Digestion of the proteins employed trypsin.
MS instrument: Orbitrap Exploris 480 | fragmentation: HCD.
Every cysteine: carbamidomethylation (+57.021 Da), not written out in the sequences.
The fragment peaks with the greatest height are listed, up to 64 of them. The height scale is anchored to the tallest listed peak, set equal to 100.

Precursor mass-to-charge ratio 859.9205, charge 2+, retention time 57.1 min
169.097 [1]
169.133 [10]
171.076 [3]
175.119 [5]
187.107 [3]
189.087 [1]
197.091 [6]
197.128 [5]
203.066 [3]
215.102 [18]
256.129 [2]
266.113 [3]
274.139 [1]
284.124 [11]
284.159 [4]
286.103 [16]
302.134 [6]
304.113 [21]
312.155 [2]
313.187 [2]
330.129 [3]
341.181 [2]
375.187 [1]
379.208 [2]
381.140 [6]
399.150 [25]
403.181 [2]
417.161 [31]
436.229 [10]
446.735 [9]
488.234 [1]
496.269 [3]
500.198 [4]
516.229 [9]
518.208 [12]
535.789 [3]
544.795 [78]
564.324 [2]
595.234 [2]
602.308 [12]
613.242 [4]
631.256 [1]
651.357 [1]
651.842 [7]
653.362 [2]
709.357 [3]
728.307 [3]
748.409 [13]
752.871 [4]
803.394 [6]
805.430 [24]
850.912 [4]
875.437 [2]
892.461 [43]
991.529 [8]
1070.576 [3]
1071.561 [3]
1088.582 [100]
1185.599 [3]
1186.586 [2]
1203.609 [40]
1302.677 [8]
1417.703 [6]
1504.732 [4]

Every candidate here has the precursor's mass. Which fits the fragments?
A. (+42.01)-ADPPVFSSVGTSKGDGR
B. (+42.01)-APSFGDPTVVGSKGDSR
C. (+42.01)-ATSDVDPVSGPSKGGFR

(C)

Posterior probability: 0.99
Matched peaks: {"169.13": "internal PV-CO", "171.08": "internal TS-H2O", "175.12": "y1", "187.11": "a2", "189.09": "internal TS", "197.09": "b2-H2O", "197.13": "internal PV", "203.07": "internal SD", "215.10": "b2", "274.14": "a3", "284.12": "b3-H2O", "284.16": "internal PVS", "286.10": "internal TSD-H2O", "302.13": "b3", "304.11": "internal TSD", "312.16": "internal VDP", "313.19": "internal PSK", "330.13": "internal DVD", "341.18": "internal PVSG", "379.21": "y3", "399.15": "b4-H2O", "403.18": "internal TSDV", "417.16": "b4", "436.23": "y4", "446.74": "y9(2+)", "488.23": "a5", "496.27": "y10(2+)", "516.23": "b5", "535.79": "y11-H2O(2+)", "544.80": "y11(2+)", "564.32": "y5", "602.31": "y12(2+)", "613.24": "b6-H2O", "631.26": "b6", "651.36": "y6", "651.84": "y13(2+)", "709.36": "y14(2+)", "728.31": "b7", "748.41": "y7", "752.87": "y15(2+)", "803.39": "y16(2+)", "805.43": "y8", "850.91": "p-H2O(2+)", "875.44": "y9-NH3", "892.46": "y9", "991.53": "y10", "1070.58": "y11-H2O", "1071.56": "y11-NH3", "1088.58": "y11", "1185.60": "y12-H2O", "1186.59": "y12-NH3", "1203.61": "y12", "1302.68": "y13", "1417.70": "y14", "1504.73": "y15"}